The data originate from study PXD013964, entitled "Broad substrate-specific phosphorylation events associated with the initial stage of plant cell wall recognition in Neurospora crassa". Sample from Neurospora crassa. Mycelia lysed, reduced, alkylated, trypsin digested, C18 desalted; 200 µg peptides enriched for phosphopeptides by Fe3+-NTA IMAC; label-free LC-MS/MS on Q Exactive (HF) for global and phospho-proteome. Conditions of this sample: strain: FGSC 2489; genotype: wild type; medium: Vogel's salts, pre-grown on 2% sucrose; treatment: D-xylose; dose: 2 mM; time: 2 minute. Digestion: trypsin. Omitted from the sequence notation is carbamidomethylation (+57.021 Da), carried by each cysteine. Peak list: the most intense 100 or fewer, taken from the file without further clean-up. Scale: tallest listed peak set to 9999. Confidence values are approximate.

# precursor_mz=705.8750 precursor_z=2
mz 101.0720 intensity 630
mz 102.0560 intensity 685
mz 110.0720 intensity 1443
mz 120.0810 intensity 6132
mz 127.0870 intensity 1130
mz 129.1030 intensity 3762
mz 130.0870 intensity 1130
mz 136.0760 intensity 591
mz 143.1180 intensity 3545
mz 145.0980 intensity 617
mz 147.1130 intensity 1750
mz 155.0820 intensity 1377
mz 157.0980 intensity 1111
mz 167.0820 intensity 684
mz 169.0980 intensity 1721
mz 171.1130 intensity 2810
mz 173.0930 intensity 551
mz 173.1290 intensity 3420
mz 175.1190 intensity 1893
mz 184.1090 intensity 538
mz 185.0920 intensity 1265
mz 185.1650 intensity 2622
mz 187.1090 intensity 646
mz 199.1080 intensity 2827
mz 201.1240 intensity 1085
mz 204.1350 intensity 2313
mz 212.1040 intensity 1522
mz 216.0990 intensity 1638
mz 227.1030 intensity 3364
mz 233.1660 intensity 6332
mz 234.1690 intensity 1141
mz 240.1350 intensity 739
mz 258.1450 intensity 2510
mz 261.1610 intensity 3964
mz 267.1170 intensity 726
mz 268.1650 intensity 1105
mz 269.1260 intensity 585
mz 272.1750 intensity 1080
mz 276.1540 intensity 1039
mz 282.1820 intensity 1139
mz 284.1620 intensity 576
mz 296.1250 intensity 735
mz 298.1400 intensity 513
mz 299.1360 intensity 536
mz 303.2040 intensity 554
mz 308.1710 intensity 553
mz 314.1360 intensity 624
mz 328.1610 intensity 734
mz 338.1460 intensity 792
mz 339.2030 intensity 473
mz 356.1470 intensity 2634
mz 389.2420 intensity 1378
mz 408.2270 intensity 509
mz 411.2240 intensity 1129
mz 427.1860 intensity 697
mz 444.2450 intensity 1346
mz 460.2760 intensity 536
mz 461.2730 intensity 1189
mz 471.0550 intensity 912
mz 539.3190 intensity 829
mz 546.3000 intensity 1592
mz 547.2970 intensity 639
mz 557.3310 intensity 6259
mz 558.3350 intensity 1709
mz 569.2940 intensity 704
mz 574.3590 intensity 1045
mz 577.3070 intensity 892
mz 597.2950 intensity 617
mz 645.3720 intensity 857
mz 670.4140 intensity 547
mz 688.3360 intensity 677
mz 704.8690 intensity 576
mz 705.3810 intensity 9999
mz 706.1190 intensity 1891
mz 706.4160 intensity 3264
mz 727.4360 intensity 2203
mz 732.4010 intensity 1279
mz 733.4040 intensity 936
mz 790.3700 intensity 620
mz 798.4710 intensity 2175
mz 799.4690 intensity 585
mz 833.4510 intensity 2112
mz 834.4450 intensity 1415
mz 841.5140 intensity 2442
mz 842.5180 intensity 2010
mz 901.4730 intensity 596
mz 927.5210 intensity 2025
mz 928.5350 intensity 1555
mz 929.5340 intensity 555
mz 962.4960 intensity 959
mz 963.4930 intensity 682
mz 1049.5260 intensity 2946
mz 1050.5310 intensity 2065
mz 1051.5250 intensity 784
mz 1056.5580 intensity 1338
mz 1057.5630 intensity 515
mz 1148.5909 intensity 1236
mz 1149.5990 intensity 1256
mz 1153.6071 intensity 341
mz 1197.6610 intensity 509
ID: GLSPEEAGLPAIEK 99%
Monoisotopic mass: 1409.7402 Da | Mass error: -3.4 ppm | Cleavages seen: 12 of 13 | Source protein: 5-methyltetrahydropteroyltriglutamate-homocysteine methyltransferase (NCU08434, Q1K8P1) | Organism: Neurospora crassa | Measured neutral mass: 1409.735 Da
Annotated peaks:
147.1130 y1
276.1540 y2
389.2420 y3
460.2760 y4
557.3310 y5
670.4140 y6
727.4360 y7
798.4710 y8
927.5210 y9
1056.5580 y10
1153.6071 y11
577.3070 y11++
171.1130 b2
258.1450 b3
129.1030 y1-H2O
130.0870 y1-NH3
539.3190 y5-H2O
240.1350 b3-H2O
143.1180 a2
268.1650 GLP internal
282.1820 LPA internal
296.1250 SPE-H2O internal
314.1360 SPE internal
339.2030 AGLP internal
356.1470 PEE internal
411.2240 PAIE internal
427.1860 PEEA internal
102.0560 imm E
558.3350 y5 isotope
799.4690 y8 isotope
1057.5630 y10 isotope